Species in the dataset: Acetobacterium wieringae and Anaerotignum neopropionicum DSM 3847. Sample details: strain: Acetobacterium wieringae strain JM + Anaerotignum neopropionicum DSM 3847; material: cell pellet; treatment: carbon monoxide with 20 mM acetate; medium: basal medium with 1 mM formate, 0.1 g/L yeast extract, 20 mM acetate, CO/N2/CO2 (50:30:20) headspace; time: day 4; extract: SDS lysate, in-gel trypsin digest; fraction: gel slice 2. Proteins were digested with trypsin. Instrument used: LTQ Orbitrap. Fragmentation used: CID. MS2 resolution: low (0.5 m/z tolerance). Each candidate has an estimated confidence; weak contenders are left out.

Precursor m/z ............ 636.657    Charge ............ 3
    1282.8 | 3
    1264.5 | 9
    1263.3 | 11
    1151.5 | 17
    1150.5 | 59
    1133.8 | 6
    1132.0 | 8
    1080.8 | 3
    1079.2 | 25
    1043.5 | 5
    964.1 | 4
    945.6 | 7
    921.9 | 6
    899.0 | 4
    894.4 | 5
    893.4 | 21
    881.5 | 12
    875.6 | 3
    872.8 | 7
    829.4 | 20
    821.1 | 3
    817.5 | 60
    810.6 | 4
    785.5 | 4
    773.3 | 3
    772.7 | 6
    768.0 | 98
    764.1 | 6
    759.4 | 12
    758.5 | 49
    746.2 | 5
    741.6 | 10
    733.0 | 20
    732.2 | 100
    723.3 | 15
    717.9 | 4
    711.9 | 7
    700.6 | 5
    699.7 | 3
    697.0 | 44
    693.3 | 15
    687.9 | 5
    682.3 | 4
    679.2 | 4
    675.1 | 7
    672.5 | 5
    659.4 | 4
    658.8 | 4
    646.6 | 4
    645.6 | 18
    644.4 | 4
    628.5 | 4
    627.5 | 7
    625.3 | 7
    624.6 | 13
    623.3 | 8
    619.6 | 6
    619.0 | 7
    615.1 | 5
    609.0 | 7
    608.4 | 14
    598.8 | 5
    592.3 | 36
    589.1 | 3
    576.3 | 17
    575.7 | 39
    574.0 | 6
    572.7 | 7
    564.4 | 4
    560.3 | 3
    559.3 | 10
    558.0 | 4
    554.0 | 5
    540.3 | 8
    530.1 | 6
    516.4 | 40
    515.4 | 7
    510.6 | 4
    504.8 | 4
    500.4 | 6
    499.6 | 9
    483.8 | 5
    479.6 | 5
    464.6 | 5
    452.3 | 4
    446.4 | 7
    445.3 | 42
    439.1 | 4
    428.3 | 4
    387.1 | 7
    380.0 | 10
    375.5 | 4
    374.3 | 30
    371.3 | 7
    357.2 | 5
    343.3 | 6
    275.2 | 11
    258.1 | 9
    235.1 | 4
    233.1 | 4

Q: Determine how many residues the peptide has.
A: Length: 18 residues.

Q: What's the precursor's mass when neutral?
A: With 1.00728 as the proton mass, (m/z − 1.00728) × 3 = 1906.949 Da.

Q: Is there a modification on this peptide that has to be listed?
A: None to report.

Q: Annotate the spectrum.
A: 275.2: y(2); 374.3: y(3); 445.3: y(4); 516.4: y(5); 758.5: y(7); 380.0: y(7)++; 829.4: y(8); 608.4: y(12)++; 592.3: b(5); 693.3: b(6); 893.4: b(8); 540.3: b(10)++; 1150.5: b(11); 575.7: b(11)++; 697.0: b(13)++; 732.2: b(14)++; 768.0: b(15)++; 817.5: b(16)++; 881.5: b(17)++; 258.1: y(2)-NH3; 233.1: b(2)-H2O; 623.3: b(12)-H2O++; 723.3: b(14)-H2O++; 446.4: y(4) 13C; 759.4: y(7) 13C; 894.4: b(8) 13C; 1151.5: b(11) 13C

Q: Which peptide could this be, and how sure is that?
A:
1. YSLDLTAEADAIEAAVQK (prob. 0.99)

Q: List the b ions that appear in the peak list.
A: b5, b6, b8, b10, b11, b13, b14, b15, b16 and b17.

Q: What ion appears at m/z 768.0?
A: The peak at m/z 768.0 belongs to b(15)++, i.e. the first 15 residues (YSLDLTAEADAIEAA), charge 2+.

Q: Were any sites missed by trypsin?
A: No missed cleavages.

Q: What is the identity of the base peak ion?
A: You are looking at b(14)++ at m/z 732.2, which corresponds to the first 14 residues (YSLDLTAEADAIEA), charge 2+.